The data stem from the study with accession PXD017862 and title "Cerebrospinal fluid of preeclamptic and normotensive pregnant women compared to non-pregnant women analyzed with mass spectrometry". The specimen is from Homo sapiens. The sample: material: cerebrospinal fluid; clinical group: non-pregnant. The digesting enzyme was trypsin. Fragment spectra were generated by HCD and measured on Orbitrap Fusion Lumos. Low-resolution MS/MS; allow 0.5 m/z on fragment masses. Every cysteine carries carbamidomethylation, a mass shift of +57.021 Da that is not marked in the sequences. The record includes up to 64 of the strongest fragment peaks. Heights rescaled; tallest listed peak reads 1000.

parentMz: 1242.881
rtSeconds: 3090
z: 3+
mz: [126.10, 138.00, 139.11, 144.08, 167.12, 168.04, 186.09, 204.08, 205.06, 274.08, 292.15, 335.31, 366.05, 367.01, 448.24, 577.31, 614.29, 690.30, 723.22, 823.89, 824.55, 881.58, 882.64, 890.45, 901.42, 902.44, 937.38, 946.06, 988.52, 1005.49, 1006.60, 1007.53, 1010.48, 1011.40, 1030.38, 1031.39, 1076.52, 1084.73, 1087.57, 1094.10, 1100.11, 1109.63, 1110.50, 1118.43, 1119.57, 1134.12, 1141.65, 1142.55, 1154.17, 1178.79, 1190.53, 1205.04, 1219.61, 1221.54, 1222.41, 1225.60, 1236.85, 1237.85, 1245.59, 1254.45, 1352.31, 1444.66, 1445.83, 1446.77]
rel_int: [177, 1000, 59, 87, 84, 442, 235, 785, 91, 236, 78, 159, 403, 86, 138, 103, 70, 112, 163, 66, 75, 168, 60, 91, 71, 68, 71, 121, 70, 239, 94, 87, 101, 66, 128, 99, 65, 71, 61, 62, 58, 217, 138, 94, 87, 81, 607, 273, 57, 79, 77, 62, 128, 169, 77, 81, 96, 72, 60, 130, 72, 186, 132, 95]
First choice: RKEAEGTEEGGEEEDDEEM[Oxidation]DPQ[Deamidated]TIDSLIELSTK (moderate, 65%) or RKEAEGTEEGGEEEDDEEM[Oxidation]DPQTIDSLIELSTK with an M+1 precursor (very weak, 25%)
Protein's organism: Homo sapiens | Observed mass: 3725.621 Da
Annotation (best match):
mz,ion
168.04,y3^2
335.31,y3
448.24,y4
577.31,y5
614.29,b5
690.30,y6
723.22,b19^3 or y13^2
823.89,b15^2
881.58,b16^2
890.45,y8
901.42,b8
946.06,b17^2
988.52,y9-17
1005.49,y9
1006.60,y9 M+1
1010.48,b18^2
1030.38,b9
1031.39,b9 M+1
1087.57,b10
1141.65,b20^2
1219.61,y11
1236.85,prec-18^3
1254.45,b22^2